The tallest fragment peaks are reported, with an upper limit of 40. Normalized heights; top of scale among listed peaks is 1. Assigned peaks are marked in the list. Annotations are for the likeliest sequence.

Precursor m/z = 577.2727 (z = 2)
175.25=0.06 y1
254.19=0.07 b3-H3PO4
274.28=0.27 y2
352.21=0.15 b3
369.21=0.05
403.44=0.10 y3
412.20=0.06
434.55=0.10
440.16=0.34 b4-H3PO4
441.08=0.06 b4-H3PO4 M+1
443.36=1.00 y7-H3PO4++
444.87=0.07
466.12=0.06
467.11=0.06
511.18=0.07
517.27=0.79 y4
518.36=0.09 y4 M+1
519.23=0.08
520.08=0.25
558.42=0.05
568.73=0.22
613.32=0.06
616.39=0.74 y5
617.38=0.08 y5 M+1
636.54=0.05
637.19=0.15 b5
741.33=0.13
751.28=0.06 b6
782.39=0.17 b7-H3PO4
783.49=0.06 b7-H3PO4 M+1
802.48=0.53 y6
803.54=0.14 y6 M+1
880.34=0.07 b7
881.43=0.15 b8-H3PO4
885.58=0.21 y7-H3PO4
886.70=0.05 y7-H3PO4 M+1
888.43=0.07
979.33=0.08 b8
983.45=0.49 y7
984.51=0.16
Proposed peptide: AVT(ph)WVNEVR - 99%
PTMs: phosphorylation on T3 | Chemical formula: C48H77N14O17P | Monoisotopic mass: 1152.5329 Da | Mass error: -1.8 ppm | Cleavages seen: 7 of 8 | Neutral mass: 1152.531 Da

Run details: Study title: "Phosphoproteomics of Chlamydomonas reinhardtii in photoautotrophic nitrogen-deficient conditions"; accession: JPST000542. Proteins were proteolysed with trypsin. Recorded on LTQ Orbitrap. Low-resolution MS/MS; allow 0.5 m/z on fragment masses.